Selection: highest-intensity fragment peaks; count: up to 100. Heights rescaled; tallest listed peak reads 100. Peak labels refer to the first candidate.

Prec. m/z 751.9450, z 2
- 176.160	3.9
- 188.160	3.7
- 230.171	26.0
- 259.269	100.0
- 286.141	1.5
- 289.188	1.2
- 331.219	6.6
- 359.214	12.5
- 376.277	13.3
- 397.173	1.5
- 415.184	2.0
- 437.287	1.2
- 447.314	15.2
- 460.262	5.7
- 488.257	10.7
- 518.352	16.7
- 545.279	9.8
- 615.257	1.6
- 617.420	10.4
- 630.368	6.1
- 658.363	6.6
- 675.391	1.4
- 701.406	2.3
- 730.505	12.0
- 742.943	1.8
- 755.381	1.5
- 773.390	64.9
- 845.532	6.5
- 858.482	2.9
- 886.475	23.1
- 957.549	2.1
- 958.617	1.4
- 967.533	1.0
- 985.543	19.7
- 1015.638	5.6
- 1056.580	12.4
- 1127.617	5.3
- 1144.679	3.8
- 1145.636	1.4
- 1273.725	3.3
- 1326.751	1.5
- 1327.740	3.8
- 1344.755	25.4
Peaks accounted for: 773.390 (b5), 230.171 (cleaved tag), 886.475 (b6), 985.543 (b7), 518.352 (y3), 447.314 (y2), 376.277 (y1), 359.214 (b1), 1056.580 (b8), 730.505 (y5), 488.257 (b2), 617.420 (y4), 545.279 (b3), 331.219 (a1), 658.363 (b4), 845.532 (y6), 630.368 (a4), 460.262 (a2), 1015.638 (y8), 1127.617 (b9), 1144.679 (y9), 858.482 (a6), 957.549 (a7), 415.184 (internal EGLD), 742.943 (precursor-H2O(2+)), 286.141 (internal GLD), 755.381 (b5-H2O), 958.617 (y7), 967.533 (b7-H2O)
First choice: (tmt)-EEGLDIVAAK(tmt)
ID confidence: almost certain, 99%
Modified residues: a TMT 6/10/11-plex tag on the N-terminus and a TMT 6/10/11-plex tag on K10
Formula: C61[13C]8H117N13[15N]2O21
Calculated mass: 1501.8758 Da
Matched intensity: 67%
Protein's organism: Bacillus subtilis
Precursor neutral mass: 1501.875 Da

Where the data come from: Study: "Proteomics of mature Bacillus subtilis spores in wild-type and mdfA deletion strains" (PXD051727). The sample was taken from Bacillus subtilis PY79. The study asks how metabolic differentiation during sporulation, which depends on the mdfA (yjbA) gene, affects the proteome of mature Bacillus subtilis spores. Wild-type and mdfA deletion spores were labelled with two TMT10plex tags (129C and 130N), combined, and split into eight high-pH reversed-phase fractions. The sample: strain: PY79; material: mature spores; extract: high pH reversed-phase peptide fraction; fraction: 1. Digestion protease: trypsin. The instrument was Orbitrap Fusion.